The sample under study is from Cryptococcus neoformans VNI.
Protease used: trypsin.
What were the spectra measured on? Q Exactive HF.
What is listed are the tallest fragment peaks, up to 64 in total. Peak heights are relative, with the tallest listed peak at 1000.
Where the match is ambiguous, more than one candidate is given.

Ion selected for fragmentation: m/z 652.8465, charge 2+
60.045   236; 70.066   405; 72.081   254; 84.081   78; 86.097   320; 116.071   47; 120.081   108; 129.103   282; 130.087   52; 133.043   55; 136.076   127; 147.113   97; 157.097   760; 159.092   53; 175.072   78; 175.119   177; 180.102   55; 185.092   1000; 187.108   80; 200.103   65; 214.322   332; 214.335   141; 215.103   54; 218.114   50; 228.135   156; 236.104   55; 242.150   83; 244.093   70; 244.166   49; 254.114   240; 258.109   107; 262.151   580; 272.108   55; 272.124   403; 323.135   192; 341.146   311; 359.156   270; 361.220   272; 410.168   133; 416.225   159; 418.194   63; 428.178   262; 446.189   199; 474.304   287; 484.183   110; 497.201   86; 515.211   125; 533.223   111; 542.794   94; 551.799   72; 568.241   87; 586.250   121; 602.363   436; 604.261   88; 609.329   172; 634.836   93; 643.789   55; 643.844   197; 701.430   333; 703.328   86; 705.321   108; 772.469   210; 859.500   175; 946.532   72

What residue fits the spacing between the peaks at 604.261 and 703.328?
The gap is 99.067, which matches valine (V), residue mass 99.068.

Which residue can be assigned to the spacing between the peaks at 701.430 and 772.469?
Gap of 71.039 observed, consistent with residue mass 71.037 for alanine (A).

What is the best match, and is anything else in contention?
SPSSSSAVQLVSR
Est. probability: 99%

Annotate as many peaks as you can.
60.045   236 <a(1)>; 70.066   405 <P immonium>; 72.081   254 <V immonium>; 84.081   78 <?>; 86.097   320 <L/I immonium>; 116.071   47 <?>; 120.081   108 <?>; 129.103   282 <?>; 130.087   52 <?>; 133.043   55 <?>; 136.076   127 <?>; 147.113   97 <?>; 157.097   760 <a(2)>; 159.092   53 <?>; 175.072   78 <int(SS)>; 175.119   177 <y(1)>; 180.102   55 <?>; 185.092   1000 <b(2)>; 187.108   80 <int(VS)>; 200.103   65 <?>; 214.322   332 <?>; 214.335   141 <?>; 215.103   54 <?>; 218.114   50 <?>; 228.135   156 <int(VQ)>; 236.104   55 <?>; 242.150   83 <int(QL)>; 244.093   70 <?>; 244.166   49 <?>; 254.114   240 <b(3)-H2O>; 258.109   107 <?>; 262.151   580 <y(2)>; 272.108   55 <?>; 272.124   403 <b(3)>; 323.135   192 <?>; 341.146   311 <b(4)-H2O>; 359.156   270 <b(4)>; 361.220   272 <y(3)>; 410.168   133 <?>; 416.225   159 <?>; 418.194   63 <a(5)>; 428.178   262 <b(5)-H2O>; 446.189   199 <b(5)>; 474.304   287 <y(4)>; 484.183   110 <?>; 497.201   86 <?>; 515.211   125 <b(6)-H2O>; 533.223   111 <b(6)>; 542.794   94 <?>; 551.799   72 <y(11)-H2O^2+>; 568.241   87 <?>; 586.250   121 <b(7)-H2O>; 602.363   436 <y(5)>; 604.261   88 <b(7)>; 609.329   172 <y(12)^2+>; 634.836   93 <?>; 643.789   55 <?>; 643.844   197 <p-H2O^2+>; 701.430   333 <y(6)>; 703.328   86 <b(8)>; 705.321   108 <?>; 772.469   210 <y(7)>; 859.500   175 <y(8)>; 946.532   72 <y(9)>

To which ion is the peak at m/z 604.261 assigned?
The peak at m/z 604.261 is b(7): the first 7 residues (SPSSSSA), charge 1+.